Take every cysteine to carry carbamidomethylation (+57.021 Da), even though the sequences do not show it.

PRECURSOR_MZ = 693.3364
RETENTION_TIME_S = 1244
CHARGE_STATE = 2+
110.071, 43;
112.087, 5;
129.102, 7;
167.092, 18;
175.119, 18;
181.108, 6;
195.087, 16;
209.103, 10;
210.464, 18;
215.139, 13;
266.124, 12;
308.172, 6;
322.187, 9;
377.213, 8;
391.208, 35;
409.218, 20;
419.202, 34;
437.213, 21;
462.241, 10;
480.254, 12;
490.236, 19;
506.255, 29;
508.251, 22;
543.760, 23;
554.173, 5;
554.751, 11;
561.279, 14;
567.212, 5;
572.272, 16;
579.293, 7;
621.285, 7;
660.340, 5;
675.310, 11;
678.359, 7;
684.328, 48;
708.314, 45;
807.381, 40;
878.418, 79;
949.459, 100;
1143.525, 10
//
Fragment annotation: 110.071 is imm. H, 112.087 is imm. R-NH3, 167.092 is int. GH-CO, 175.119 is y1, 181.108 is int. HA-CO, 195.087 is int. GH, 209.103 is int. HA, 215.139 is a2, 266.124 is int. GHA, 308.172 is int. LGH, 377.213 is y3, 409.218 is a4, 419.202 is b4-H2O, 437.213 is b4, 480.254 is a5, 490.236 is b5-H2O, 506.255 is y4, 508.251 is b5, 543.760 is y10++, 561.279 is b6-H2O, 572.272 is y11++, 579.293 is b6, 621.285 is y5, 660.340 is b7-H2O, 678.359 is b7, 684.328 is precursor-H2O++, 708.314 is y6, 807.381 is y7, 878.418 is y8, 949.459 is y9, 1143.525 is y11
Potential peptides:
1. ELGHAAVSDETTR, probability 99%
Theoretical neutral mass: 1384.6583 Da; Share of listed intensity explained: 87%; Observed mass: 1384.658 Da; Order not fixed by the main ion series: E1-L2

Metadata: The protease here was trypsin. The instrument used was Q Exactive HF-X.